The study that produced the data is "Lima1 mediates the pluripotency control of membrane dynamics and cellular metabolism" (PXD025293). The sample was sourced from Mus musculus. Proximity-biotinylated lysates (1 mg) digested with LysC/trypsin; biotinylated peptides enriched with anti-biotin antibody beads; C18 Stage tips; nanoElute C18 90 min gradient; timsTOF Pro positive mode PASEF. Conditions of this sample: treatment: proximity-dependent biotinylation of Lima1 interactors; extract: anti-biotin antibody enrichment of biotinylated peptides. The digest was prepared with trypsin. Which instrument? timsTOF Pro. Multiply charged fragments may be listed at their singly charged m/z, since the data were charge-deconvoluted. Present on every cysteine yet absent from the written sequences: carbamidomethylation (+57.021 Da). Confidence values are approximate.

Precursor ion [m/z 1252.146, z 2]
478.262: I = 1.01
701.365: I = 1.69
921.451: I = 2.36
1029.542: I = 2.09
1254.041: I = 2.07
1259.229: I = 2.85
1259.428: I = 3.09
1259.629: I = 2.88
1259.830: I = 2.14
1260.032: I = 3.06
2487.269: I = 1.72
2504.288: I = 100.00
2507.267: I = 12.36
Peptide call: SVCLQIGYPTVASVPHSIINGYK
Assignment confidence: tentative
Alternative assignments: none found
Neutral mass: 2502.277 Da
Fragment assignments:
- b6, 701.37
- b8, 921.45